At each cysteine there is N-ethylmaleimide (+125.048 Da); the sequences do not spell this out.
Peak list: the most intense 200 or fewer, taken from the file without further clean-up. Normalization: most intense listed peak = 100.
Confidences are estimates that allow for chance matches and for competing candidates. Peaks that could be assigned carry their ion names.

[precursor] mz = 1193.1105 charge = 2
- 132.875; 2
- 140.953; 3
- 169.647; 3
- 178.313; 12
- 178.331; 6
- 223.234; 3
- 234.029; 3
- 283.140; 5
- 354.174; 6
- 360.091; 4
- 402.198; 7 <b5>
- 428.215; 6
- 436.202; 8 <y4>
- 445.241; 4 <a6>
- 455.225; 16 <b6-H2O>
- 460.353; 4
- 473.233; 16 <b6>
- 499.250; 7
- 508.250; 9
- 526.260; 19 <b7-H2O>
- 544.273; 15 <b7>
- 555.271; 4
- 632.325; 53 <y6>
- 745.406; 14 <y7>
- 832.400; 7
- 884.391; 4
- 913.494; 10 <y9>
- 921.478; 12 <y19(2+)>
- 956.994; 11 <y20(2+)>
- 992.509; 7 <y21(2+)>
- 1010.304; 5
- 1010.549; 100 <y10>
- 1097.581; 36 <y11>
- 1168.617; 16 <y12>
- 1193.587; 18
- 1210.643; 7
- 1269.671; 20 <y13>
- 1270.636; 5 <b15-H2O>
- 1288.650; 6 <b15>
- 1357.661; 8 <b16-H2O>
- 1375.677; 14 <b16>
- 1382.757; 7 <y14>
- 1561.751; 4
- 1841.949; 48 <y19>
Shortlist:
  AATSAAAPSSSTLTASPPALPVSDSK 90%
Molecular formula: C101H169N27O39 | Precursor error: -0.3 ppm | Intensity explained: 79% | Cleavages seen: 12 of 25 | From protein: non-specific serine/threonine protein kinase (FGENESH: predicted gene_1.596, A0A0K3C8B4) | Neutral mass: 2384.206 Da | Residues the ladder does not order: A1-A5, P8-T12, P18-A19, P21-V22, S23-K26

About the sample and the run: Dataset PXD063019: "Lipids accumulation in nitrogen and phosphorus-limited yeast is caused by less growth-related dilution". Species in the dataset: Yarrowia lipolytica and Rhodotorula toruloides. Recorded for this sample: strain: IFO0880; material: cells; method: label-free data-dependent acquisition, Orbitrap Fusion Lumos. Enzyme: trypsin. How were the ions fragmented? By HCD.